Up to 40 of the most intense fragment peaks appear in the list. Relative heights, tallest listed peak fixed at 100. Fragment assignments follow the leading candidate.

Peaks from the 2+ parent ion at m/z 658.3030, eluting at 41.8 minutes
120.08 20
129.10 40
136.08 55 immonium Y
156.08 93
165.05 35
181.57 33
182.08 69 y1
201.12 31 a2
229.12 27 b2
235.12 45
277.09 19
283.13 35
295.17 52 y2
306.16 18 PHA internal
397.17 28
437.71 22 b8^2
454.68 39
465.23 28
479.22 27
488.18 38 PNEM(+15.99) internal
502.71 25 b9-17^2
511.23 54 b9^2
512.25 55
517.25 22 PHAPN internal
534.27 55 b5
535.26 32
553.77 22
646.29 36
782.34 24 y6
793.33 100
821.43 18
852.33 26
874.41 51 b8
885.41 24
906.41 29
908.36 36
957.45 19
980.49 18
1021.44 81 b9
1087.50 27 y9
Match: IDPHAPNEM(+15.99)LY
Confidence: almost certain, 99%
Formula: C58H86N14O19S; Theoretical neutral mass: 1314.5914 Da; Bonds covered: 5 of 10; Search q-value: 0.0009; Measured neutral mass: 1314.591 Da; Stretches of unproven order: I1-D2, P3-A5, P6-E8

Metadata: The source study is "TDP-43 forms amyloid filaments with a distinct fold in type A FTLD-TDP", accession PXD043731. Sample organism: Homo sapiens. Proteolysis: chymotrypsin. Instrument: Orbitrap Eclipse; fragmentation: HCD.